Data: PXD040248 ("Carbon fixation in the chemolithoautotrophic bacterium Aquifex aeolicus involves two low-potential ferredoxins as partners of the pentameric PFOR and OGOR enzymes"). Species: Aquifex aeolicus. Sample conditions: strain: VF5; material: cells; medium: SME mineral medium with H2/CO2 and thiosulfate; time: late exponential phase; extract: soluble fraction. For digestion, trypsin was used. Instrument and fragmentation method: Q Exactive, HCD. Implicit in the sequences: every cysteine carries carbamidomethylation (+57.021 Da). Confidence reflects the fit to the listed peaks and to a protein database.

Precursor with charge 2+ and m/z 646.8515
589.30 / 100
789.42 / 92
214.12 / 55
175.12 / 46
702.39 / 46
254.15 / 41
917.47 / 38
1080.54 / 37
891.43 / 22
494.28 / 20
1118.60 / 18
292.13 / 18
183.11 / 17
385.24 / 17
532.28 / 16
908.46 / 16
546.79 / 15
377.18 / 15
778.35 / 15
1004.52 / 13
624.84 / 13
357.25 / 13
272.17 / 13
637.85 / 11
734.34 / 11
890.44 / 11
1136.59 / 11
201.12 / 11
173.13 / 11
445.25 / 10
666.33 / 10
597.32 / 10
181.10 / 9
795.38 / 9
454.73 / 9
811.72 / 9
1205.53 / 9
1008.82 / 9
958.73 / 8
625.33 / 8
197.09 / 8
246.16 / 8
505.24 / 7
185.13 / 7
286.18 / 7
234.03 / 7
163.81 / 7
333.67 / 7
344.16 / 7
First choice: VTAILEGDYRR
ID confidence: 99%
PTMs: none | Precursor mass error: -0.0 ppm | Share of listed intensity explained: 34% | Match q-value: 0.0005
Peak annotations: 173.13 -> a2 | 175.12 -> y1 | 183.11 -> b2-H2O | 201.12 -> b2 | 254.15 -> b3-H2O | 286.18 -> internal TAI | 333.67 -> y5++ | 357.25 -> a4 | 385.24 -> b4 | 454.73 -> y7++ | 494.28 -> y3 | 546.79 -> y9++ | 597.32 -> y10++ | 637.85 -> precursor-H2O++ | 666.33 -> y5 | 778.35 -> y6-NH3 | 795.38 -> y6 | 891.43 -> y7-NH3 | 908.46 -> y7 | 1004.52 -> y8-NH3
Looks chimeric with: VNYQSIGSGGGVR (2+), giving 214.12 -> b2 | 377.18 -> b3 | 445.25 -> y5 | 505.24 -> b4 | 589.30 -> y7 | 702.39 -> y8 | 789.42 -> y9 | 1080.54 -> y11